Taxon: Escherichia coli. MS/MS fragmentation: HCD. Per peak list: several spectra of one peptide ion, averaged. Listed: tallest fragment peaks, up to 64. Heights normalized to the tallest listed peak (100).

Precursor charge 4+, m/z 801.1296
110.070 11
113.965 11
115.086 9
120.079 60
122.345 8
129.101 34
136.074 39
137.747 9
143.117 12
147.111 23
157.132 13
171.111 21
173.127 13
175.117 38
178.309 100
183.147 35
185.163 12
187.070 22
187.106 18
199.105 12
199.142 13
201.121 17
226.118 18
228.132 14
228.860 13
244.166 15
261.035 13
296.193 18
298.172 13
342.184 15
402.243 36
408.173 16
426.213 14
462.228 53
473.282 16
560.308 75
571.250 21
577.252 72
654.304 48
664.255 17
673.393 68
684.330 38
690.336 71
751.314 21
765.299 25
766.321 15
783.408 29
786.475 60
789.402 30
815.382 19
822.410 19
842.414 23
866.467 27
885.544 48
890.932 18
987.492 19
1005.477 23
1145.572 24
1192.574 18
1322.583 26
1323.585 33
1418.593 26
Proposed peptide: DIKEQEVYMGEIPLMTDN[+0.9840]GTFVIN[+0.9840]GTER (very likely, 90%)
Theoretical neutral mass: 3200.4893 Da; Intensity explained: 29%; Protein's organism: Escherichia coli; Residues the ladder does not order: D1-V7, M9-E11, I12-F21, G25-E27
Marked peaks: immonium F at 120.08 | immonium Y at 136.07 | y1 at 175.12 | a2 at 201.12 | internal-PLM at 342.18 | y4 at 462.23 | y5 at 577.25 | y6 at 690.34 | y7 at 789.40 | b7 at 842.41 | b8 at 1005.48 | b11 at 1322.58 | b11 iso1 at 1323.59